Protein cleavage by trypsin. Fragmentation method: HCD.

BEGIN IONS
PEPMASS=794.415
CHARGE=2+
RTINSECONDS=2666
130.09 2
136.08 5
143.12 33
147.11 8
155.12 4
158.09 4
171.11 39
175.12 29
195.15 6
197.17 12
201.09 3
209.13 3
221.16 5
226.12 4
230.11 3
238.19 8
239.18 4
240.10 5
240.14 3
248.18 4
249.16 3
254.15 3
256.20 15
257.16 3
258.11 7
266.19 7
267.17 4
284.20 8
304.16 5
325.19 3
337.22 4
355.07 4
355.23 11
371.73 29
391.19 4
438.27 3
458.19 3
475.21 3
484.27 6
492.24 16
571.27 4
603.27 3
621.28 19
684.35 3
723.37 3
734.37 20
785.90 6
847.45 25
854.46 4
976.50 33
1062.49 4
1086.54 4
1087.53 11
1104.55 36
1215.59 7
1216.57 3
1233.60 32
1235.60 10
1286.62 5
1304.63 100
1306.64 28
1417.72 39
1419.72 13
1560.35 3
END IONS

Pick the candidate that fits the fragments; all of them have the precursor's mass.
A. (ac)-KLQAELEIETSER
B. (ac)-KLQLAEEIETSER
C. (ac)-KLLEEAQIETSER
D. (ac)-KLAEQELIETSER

It is D, (ac)-KLAEQELIETSER. Count of matched b and y ions: 13 for A, 12 for B, 13 for C and 17 for D.

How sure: 0.99
Matched peaks:
* 143.12 = a1
* 158.09 = y1-NH3
* 171.11 = b1
* 175.12 = y1
* 201.09 = int(AE)
* 230.11 = int(EQ-CO)
* 240.10 = int(EQ-H2O)
* 256.20 = a2
* 258.11 = int(EQ)
* 266.19 = b2-H2O
* 267.17 = b2-NH3
* 284.20 = b2
* 304.16 = y2
* 337.22 = b3-H2O
* 355.23 = b3
* 391.19 = y3
* 458.19 = int(AEQE)
* 475.21 = y4-NH3
* 484.27 = b4
* 492.24 = y4
* 603.27 = y5-H2O
* 621.28 = y5
* 723.37 = b6-H2O
* 734.37 = y6
* 785.90 = precursor-NH3 2+
* 847.45 = y7
* 854.46 = b7
* 976.50 = y8
* 1086.54 = y9-H2O
* 1087.53 = y9-NH3
* 1104.55 = y9
* 1215.59 = y10-H2O
* 1216.57 = y10-NH3
* 1233.60 = y10
* 1286.62 = y11-H2O
* 1304.63 = y11
* 1417.72 = y12